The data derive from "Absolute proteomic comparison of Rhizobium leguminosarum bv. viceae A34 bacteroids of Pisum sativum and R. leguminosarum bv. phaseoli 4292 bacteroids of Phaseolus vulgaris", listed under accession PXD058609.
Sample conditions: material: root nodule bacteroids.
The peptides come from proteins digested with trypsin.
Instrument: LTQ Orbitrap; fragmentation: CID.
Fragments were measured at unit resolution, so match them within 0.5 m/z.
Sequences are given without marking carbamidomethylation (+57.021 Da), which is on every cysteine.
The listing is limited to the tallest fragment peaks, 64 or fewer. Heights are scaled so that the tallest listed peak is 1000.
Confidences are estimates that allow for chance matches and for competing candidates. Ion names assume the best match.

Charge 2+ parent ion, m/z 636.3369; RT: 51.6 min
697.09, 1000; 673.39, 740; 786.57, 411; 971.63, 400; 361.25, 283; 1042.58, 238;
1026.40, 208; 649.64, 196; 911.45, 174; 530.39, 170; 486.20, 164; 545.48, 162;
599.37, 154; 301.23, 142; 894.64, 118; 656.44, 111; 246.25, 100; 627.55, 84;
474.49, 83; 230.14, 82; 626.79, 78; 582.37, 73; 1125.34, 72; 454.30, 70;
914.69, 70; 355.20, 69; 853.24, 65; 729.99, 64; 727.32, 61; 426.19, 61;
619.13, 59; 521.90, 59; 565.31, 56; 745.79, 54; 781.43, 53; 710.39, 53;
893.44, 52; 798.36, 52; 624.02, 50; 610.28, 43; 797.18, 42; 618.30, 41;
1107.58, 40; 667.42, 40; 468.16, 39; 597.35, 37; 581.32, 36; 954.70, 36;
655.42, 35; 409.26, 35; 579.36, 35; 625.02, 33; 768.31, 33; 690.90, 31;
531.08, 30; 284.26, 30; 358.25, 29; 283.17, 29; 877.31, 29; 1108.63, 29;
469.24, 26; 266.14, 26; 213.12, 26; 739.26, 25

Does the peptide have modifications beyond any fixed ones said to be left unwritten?
No, nothing to report.

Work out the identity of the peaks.
246.25 [y2 +VK]; 361.25 [y3 +D]; 474.49 [y4 +L]; 545.48 [y5 +A]; 673.39 [y6 +Q]; 786.57 [y7 +I]; 914.69 [y8 +Q]; 971.63 [y9 +G]; 1042.58 [y10 +A]; 521.90 [y10++]; 230.14 [b2 +ND]; 301.23 [b3 +A]; 358.25 [b4 +G]; 486.20 [b5 +Q]; 599.37 [b6 +I]; 727.32 [b7 +Q]; 798.36 [b8 +A]; 911.45 [b9 +L]; 1026.40 [b10 +D]; 655.42 [y6-H2O]; 656.44 [y6-NH3]; 213.12 [b2-NH3]; 283.17 [b3-H2O]; 284.26 [b3-NH3]; 468.16 [b5-H2O]; 581.32 [b6-H2O]; 582.37 [b6-NH3]; 710.39 [b7-NH3]; 781.43 [b8-NH3]; 893.44 [b9-H2O]; 894.64 [b9-NH3]; 1107.58 [b11-H2O]; 627.55 [precursor-H2O++]

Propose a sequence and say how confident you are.
NDAGQIQALDVK (confidence 99%)

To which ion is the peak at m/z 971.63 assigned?
The signal at m/z 971.63 corresponds to y9, namely the last 9 residues (GQIQALDVK), charge 1+.

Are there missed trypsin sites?
There are none.

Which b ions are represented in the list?
b2, b3, b4, b5, b6, b7, b8, b9 and b10.